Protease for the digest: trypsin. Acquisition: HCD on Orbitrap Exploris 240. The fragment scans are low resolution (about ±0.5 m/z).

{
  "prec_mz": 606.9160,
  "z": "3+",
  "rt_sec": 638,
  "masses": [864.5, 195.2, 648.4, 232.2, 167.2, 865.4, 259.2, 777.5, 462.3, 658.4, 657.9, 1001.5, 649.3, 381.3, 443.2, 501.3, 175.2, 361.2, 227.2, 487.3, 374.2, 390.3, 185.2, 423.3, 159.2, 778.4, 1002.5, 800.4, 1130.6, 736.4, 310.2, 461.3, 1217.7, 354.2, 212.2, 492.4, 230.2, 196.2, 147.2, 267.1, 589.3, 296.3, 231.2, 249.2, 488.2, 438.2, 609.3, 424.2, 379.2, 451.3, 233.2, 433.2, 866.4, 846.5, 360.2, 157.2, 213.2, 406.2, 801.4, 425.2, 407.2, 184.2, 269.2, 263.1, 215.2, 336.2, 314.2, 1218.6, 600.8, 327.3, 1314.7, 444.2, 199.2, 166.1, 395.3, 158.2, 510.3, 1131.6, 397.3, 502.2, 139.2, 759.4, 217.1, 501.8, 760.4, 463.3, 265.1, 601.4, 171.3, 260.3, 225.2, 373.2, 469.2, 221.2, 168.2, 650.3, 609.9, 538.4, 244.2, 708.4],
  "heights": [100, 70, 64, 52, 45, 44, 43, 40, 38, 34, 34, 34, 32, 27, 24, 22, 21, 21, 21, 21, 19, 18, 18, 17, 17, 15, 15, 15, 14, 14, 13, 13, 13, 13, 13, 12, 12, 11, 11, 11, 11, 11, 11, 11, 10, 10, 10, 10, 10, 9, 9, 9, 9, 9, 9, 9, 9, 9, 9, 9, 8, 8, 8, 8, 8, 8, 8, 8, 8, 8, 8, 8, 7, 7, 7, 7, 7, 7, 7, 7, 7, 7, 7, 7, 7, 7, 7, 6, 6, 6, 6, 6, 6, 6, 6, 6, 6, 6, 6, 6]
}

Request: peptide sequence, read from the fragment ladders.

In neutral form, the 3+ precursor at m/z 606.9160 has a mass of 1817.726 Da.

We read the y series from the C-terminus, starting from water plus a proton (19.018):
y1 175.2: +156.2 = R
y2 232.2: +57.0 = G
y3 361.2: +129.0 = E
y4 462.3: +101.1 = T
y5 648.4: +186.1 = W
y6 777.5: +129.1 = E
y7 864.5: +87.0 = S
y8 1001.5: +137.0 = H
y9 1130.6: +129.1 = E
y10 1217.7: +87.1 = S
y11 1314.7: +97.0 = P
Remainder from the last y ion to MH+: 504.0 = an open gap

Result: (504.0 Da)PSEHSEWTEGR, incomplete where a mass is shown.

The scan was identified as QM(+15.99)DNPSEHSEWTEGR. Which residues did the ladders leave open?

504.0: QM(+15.99)DN, 504.164 by calculation
Whole peptide: calculated 1817.727 Da, measured 1817.726.

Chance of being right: 99%
Matched peaks: y1-H2O (157.2), imm W (159.2), y1 (175.2), y2-NH3 (215.2), y2 (232.2), b2-NH3 (259.2), y3 (361.2), b3-H2O (373.2), b3-NH3 (374.2), y4 (462.3), y4 13C (463.3), b8-H2O²⁺ (469.2), b4-H2O (487.3), y8-H2O²⁺ (492.4), y8²⁺ (501.3), y10²⁺ (609.3), y5 (648.4), y5 13C (649.3), y11²⁺ (657.9), y6-H2O (759.4), y6 (777.5), y6 13C (778.4), b7-H2O (800.4), b7-H2O 13C (801.4), y7 (864.5), y7 13C (865.4), y8 (1001.5), y8 13C (1002.5), y9 (1130.6), y9 13C (1131.6), y10 (1217.7), y10 13C (1218.6), y11 (1314.7)